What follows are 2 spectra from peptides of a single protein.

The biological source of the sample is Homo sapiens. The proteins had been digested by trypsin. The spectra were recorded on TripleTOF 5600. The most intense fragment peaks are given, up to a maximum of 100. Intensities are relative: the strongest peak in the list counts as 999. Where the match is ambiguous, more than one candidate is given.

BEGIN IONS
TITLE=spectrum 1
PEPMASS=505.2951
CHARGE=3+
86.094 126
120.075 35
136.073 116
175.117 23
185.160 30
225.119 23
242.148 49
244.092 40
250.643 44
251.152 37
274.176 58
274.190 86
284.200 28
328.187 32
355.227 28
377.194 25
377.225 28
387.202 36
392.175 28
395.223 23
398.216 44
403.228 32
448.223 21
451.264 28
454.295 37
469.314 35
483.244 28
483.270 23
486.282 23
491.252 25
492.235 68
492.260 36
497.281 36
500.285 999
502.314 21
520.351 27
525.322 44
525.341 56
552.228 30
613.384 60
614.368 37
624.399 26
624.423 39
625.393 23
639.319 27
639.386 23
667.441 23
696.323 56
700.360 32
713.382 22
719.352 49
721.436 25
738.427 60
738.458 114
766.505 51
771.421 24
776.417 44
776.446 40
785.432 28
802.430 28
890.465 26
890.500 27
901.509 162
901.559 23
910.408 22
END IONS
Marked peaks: 175.117 y1; 274.190 y2; 403.228 y3; 500.285 y4; 250.643 y4^2; 776.417 y6; 890.465 y7; 242.148 b2; 355.227 b3; 454.295 b4; 525.341 b5; 624.399 b6; 738.458 b7; 901.509 b8; 483.244 y4-17; 225.119 b2-17; 721.436 b7-17; 86.094 Imm-L/I; 136.073 Imm-Y
Putative peptide: IQLVAVNYIPEVR, confident

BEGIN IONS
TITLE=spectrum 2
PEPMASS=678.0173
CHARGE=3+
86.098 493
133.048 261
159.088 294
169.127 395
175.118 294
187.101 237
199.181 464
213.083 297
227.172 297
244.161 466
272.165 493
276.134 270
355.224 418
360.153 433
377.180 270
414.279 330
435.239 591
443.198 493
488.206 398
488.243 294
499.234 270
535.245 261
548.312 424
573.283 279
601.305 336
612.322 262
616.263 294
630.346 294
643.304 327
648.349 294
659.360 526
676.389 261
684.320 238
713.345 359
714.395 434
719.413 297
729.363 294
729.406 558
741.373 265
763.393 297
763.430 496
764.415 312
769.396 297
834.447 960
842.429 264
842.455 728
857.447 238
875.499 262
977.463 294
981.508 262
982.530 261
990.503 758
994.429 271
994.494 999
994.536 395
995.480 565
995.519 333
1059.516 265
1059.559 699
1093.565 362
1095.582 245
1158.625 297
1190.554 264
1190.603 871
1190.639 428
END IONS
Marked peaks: 175.118 y1; 435.239 y3; 548.312 y4; 676.389 y5; 834.447 y7; 994.494 y8; 1093.565 y9; 1190.603 y10; 227.172 b2; 714.395 b6; 842.429 b7; 659.360 y5-17; 977.463 y8-17; 199.181 a2; 86.098 Imm-L/I
Putative peptide: LLQPDFQPVC[+57.0215]ASQLYPR, confident

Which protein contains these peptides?
Dynactin subunit 4 (DCTN4, Q9UJW0).

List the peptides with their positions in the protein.
LLQPDFQPVCASQLYPR (249-265), IQLVAVNYIPEVR (298-310).

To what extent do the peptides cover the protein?
30 out of 460 residues (7%).